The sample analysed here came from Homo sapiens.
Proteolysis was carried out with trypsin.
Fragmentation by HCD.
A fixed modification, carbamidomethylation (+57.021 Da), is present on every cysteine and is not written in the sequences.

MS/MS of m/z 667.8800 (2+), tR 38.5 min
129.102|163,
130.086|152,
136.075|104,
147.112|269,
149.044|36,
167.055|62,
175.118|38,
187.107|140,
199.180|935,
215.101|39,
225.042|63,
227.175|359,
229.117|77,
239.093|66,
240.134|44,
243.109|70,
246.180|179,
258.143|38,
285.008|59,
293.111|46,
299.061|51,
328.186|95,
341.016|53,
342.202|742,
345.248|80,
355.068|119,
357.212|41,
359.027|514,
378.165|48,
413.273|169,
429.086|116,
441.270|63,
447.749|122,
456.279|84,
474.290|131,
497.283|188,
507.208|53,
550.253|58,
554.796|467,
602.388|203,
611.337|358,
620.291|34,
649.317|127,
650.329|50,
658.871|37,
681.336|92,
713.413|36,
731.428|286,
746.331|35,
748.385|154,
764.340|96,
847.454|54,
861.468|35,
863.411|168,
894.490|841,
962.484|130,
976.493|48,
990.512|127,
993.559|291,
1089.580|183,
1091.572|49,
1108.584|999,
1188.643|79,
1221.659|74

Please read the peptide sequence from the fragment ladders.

The precursor has m/z 667.8800 and charge 2+, which gives a neutral mass of 1333.745 Da.

In the y series, reading runs from the C-terminus and begins at water plus a proton (19.018):
y1 147.112: +128.094 = K
y2 246.180: +99.068 = V
y3 345.248: +99.068 = V
y4 474.290: +129.042 = E
y5 602.388: +128.098 = K
y6 731.428: +129.040 = E
y7 894.490: +163.062 = Y
y8 993.559: +99.069 = V
y9 1108.584: +115.025 = D
y10 1221.659: +113.075 = L/I
Step from the final y ion to the whole peptide (MH+): 113.09 = L/I

b-ion ladder, read starting at the N-terminus, from a single proton (1.007):
b2 227.175: +226.168 = maybe L/I + L/I
b3 342.202: +115.027 = D
b4 441.270: +99.068 = V
b 861.468: +420.198 = a gap, not read here
b 990.512: +129.044 = E
b 1089.580: +99.068 = V
b 1188.643: +99.063 = V
Gap from the last b ion to MH+ - H2O: 128.10 = K

Matched to LLDVYEKEVVK, 1333.749 Da calc. These steps cannot tell L from I.

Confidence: secure, 99%
Peak annotations: 129.102 y1-18, 130.086 y1-17, 136.075 imm Y, 147.112 y1, 187.107 int(DV-28), 199.180 a2, 215.101 int(DV), 227.175 b2, 229.117 int(LD), 240.134 int(EK-18), 246.180 y2, 258.143 int(EK), 293.111 int(YE), 328.186 int(LDV), 342.202 b3, 345.248 y3, 357.212 y6-18(2+), 378.165 int(DVY), 413.273 a4, 441.270 b4, 447.749 y7(2+), 456.279 y4-18, 474.290 y4, 497.283 y8(2+), 507.208 int(DVYE), 550.253 int(YEKE), 554.796 y9(2+), 602.388 y5, 611.337 y10(2+), 658.871 p-18(2+), 713.413 y6-18, 731.428 y6, 861.468 b7, 894.490 y7, 990.512 b8, 993.559 y8, 1089.580 b9, 1108.584 y9, 1188.643 b10, 1221.659 y10